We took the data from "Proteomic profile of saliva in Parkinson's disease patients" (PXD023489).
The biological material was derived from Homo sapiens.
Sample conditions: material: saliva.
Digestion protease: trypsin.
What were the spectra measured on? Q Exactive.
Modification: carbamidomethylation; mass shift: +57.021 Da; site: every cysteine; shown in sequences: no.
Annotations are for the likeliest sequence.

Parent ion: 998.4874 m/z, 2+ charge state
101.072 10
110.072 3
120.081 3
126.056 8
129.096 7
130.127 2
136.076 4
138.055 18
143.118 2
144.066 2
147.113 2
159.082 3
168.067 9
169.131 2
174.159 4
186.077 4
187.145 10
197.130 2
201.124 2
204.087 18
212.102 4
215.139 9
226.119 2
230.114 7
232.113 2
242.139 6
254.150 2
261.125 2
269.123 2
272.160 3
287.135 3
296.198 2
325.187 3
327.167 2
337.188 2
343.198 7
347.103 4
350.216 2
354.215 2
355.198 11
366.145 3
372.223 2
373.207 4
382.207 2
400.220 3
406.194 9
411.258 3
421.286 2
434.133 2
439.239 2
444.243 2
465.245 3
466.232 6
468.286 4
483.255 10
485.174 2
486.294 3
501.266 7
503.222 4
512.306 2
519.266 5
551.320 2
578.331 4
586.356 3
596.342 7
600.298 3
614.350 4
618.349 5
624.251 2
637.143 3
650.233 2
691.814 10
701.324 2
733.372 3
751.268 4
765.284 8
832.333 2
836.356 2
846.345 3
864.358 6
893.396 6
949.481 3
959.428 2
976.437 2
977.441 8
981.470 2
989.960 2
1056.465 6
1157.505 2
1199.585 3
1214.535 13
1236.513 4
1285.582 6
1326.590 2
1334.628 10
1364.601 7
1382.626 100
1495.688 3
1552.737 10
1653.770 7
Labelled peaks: y1 +K at 147.113, y4 +SGD at 406.194, y6 +VI at 618.349, y7 +D at 733.372, y8 +C at 893.396, y9 +Y at 1056.465, y10 +T at 1157.505, y11 +G at 1214.535, y12 +A at 1285.582, y13 +P at 1382.626, y13^2+ at 691.814, y14 +L at 1495.688, y15 +G at 1552.737, y16 +T at 1653.770, b2 +TL at 215.139, b3 +Q at 343.198, b4 +T at 444.243, b5 +G at 501.266, b6 +L at 614.350, y13-18 at 1364.601, b2-18 at 197.130, b3-18 at 325.187, b5-18 at 483.255, b6-18 at 596.342, a2 at 187.145, a6 at 586.356, parent-17^2+ at 989.960, int(IS) at 201.124, int(QT-18) at 212.102, int(PAG) at 226.119, int(QT) at 230.114, int(TGL-18) at 254.150, int(QTG-18) at 269.123, int(TGL) at 272.160, int(QTG) at 287.135, int(PAGT) at 327.167, int(LQTG) at 400.220, Q immonium at 101.072, Y immonium at 136.076
Proposed peptide: TLQTGLPAGTYCDVISGDK (prob. 99%)
Chemical formula: C85H138N22O31S
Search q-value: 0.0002
Precursor neutral mass: 1994.960 Da